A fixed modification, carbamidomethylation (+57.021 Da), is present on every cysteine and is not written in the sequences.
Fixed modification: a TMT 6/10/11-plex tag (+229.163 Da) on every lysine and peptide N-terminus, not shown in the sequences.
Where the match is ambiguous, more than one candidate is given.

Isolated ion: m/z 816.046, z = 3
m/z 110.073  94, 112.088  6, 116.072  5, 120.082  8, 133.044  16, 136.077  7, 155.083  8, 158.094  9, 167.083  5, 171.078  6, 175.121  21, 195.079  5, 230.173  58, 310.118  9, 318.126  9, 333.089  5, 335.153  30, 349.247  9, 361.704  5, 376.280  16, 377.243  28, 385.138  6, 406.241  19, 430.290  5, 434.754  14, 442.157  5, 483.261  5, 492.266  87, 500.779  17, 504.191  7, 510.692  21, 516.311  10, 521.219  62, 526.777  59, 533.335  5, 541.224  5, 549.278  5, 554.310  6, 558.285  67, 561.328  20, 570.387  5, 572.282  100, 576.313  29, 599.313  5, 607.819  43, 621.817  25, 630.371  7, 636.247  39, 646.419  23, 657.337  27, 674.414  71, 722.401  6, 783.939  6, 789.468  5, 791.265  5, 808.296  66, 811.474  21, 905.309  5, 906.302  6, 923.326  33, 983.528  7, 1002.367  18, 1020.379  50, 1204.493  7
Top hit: FPSLHGDCVALPN[+0.9840]GDDGECR, 99%
Modified residues: deamidation on N13 | Theoretical neutral mass: 2445.0892 Da | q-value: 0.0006 | Order not shown by the fragments: P2-S3, G14-D15, G17-E18
What each peak is:
175.121  y1
335.153  y2
521.219  y4
636.247  y5
808.296  y7
923.326  y8
1020.379  y9
510.692  y9++
1204.493  y11
377.243  b1
561.328  b3
674.414  b4
811.474  b5
406.241  b5++
434.754  b6++
983.528  b7
492.266  b7++
572.282  b8++
621.817  b9++
657.337  b10++
158.094  y1-NH3
318.126  y2-NH3
504.191  y4-NH3
791.265  y7-NH3
905.309  y8-H2O
906.302  y8-NH3
1002.367  y9-H2O
483.261  b7-H2O++
349.247  a1
533.335  a3
646.419  a4
310.118  int HGD
333.089  int GDC
385.138  int PN[+0.9840]GD
110.073  Imm-H
112.088  Imm-R-NH3
120.082  Imm-F
133.044  Imm-C(cam)
230.173  intact tag

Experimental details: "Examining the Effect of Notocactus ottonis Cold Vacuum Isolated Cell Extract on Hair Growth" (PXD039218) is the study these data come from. Skin proteins extracted, FASP trypsin digestion, TMT 10-plex labelling, basic pH reversed-phase stage-tip fractionation into 12 fractions, LC-MS/MS on Q Exactive. Protease for the digest: trypsin. Mass spectrometer Q Exactive, fragmentation HCD.